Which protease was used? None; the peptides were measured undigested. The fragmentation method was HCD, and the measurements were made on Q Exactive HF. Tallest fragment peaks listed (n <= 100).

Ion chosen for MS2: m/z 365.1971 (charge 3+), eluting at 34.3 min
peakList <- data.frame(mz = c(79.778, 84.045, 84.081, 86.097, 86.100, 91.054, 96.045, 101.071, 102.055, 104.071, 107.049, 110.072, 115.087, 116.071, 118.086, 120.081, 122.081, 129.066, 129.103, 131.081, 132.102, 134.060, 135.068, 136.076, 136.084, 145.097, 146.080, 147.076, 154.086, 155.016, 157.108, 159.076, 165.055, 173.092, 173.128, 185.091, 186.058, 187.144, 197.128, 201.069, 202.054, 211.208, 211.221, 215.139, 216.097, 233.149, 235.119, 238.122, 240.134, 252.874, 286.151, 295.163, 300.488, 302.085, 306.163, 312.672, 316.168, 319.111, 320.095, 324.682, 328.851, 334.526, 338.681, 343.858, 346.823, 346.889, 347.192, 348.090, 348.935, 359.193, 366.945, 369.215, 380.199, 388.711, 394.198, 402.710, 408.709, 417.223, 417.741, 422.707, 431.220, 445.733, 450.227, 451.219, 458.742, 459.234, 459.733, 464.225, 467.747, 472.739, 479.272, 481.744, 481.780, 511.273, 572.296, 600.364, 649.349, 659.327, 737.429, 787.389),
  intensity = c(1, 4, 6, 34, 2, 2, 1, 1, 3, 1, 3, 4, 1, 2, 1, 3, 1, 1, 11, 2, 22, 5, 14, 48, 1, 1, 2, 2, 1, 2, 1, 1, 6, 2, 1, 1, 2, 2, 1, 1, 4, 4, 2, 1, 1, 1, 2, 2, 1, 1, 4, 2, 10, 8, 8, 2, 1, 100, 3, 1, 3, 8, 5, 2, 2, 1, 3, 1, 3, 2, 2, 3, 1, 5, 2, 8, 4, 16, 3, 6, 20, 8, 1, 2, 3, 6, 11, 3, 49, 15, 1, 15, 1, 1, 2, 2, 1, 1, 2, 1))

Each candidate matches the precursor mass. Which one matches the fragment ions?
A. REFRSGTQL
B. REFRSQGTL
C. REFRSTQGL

Option B. Count the b and y ions that match: 5 for A, 8 for B and 5 for C.

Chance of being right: 99%
Assigned peaks: 84.045 [immonium E-H2O], 86.097 [immonium L/I], 101.071 [immonium Q], 102.055 [immonium E], 120.081 [immonium F], 132.102 [y1], 135.068 [b2-NH3²⁺], 215.139 [y2-H2O], 233.149 [y2], 286.151 [b2], 295.163 [b4²⁺], 338.681 [b5²⁺], 359.193 [p-H2O³⁺], 394.198 [b6-NH3²⁺], 402.710 [b6²⁺], 422.707 [b7-NH3²⁺], 431.220 [b7²⁺], 472.739 [b8-H2O²⁺], 481.744 [b8²⁺], 572.296 [b4-NH3], 659.327 [b5-NH3], 787.389 [b6-NH3]